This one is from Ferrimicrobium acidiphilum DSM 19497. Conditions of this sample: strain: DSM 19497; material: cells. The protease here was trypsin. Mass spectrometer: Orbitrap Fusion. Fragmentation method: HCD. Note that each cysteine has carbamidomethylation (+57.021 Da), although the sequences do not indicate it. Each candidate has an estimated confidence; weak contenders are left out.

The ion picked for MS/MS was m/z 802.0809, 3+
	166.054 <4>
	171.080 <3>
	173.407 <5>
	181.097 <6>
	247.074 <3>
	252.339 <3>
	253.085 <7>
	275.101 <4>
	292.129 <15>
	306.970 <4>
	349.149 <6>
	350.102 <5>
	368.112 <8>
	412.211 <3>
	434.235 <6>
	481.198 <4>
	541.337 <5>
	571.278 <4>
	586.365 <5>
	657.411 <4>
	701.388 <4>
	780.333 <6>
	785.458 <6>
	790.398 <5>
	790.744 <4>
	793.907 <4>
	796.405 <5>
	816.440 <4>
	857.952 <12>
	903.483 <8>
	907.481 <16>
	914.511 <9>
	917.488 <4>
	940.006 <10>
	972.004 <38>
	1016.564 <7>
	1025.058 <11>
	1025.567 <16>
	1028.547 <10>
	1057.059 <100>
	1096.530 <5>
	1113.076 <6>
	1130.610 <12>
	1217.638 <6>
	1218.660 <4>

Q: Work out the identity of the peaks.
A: 586.365 y5, 657.411 y6 +A, 785.458 y7 +Q, 914.511 y8 +E, 857.952 y15++, 907.481 y16++ +V, 972.004 y17++ +E, 1028.547 y18++ +I, 1057.059 y19++ +G, 292.129 b2 +YQ, 349.149 b3 +G, 917.488 b8, 940.006 y17-CH4SO++, 1025.058 y19-CH4SO++, 275.101 b2-NH3, 796.405 p-NH3+++, 1025.567 y19-CH4SO++ iso1

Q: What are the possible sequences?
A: YQGIEVARPTM[Oxidation]EVEQALLNAR
Confidence: firm, 99%

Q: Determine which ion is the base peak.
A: Identity of m/z 1057.059: y19++ - the last 19 residues (GIEVARPTMEVEQALLNAR), charge 2+.

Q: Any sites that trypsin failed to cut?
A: No missed sites.

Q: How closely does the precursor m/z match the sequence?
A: Against the calculated m/z of 802.0812, the error is -0.3 ppm.

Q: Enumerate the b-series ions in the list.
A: b2, b3 and b8.